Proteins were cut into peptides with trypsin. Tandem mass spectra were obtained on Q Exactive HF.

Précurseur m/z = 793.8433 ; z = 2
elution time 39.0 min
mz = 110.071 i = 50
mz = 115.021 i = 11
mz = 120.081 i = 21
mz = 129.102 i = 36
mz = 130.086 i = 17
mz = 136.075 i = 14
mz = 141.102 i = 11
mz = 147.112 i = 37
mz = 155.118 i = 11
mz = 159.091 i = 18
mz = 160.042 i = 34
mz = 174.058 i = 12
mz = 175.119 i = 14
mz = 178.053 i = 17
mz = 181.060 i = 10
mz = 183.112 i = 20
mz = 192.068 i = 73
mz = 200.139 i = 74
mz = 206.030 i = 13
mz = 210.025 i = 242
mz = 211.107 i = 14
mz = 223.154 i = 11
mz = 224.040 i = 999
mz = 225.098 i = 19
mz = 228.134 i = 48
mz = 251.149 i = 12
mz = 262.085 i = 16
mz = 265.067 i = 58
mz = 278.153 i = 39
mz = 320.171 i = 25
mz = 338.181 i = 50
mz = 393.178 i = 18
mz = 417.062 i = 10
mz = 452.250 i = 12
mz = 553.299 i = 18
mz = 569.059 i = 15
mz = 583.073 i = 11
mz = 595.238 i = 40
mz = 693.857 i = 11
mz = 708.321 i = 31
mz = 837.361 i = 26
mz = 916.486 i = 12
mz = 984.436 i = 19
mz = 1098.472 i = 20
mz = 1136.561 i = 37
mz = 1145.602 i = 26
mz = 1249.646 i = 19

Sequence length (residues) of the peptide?
The peptide has 13 residues.

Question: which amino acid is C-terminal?
K = lysine.

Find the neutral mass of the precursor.
Taking the proton mass 1.00728 off the m/z and then multiplying by 2 gives 1585.672 Da.

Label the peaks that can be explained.
y(1) +K (147.11), y(2) +M (278.15), y(3) +D (393.18), y(5) +SD (595.24), y(6) +L (708.32), y(7) +E (837.36), y(8) +F (984.44), y(9) +N (1098.47), b(2) +NL (228.13), y(1)-H2O (129.10), y(1)-NH3 (130.09), b(2)-NH3 (211.11), a(2) (200.14), imm F (120.08)

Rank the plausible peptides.
NLNM(+15.99)NFELSDDMK (99%)

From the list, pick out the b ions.
b2.